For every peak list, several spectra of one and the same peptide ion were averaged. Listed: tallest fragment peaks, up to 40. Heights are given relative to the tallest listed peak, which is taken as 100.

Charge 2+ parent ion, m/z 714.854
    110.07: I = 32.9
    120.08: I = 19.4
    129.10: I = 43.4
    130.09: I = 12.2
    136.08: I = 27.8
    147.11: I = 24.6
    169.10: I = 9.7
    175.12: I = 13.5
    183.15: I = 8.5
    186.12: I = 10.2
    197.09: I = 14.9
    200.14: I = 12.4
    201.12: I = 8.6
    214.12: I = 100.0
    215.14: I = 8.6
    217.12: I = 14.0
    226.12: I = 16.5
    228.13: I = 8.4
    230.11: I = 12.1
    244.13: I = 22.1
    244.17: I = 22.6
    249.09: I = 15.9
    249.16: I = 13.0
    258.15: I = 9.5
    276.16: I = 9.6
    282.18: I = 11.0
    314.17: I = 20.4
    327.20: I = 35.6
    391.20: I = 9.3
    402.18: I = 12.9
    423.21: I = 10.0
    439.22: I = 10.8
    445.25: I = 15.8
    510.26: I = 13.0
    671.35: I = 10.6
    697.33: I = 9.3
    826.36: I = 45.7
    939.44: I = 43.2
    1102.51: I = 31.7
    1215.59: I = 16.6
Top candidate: VNLYISNDAYEK
Confidence: 99%
Monoisotopic mass: 1427.6933 Da; Cleavages seen: 8 of 11; Protein: Relaxosome protein TraM (traM, P10026); Residues whose order the peaks leave open: V1-N2, S6-D8
Ion assignments: 129.10 is y1-H2O, 130.09 is y1-NH3, 136.08 is Y immonium, 147.11 is y1, 186.12 is a2, 197.09 is b2-NH3, 200.14 is NL-CO internal, 201.12 is IS internal, 214.12 is b2, 228.13 is NL internal, 258.15 is y2-H2O, 276.16 is y2, 327.20 is b3, 391.20 is NLY internal, 439.22 is y3, 510.26 is y4, 826.36 is y7, 939.44 is y8, 1102.51 is y9, 1215.59 is y10

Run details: Organism(s): Escherichia coli. For these spectra the fragmentation method was HCD.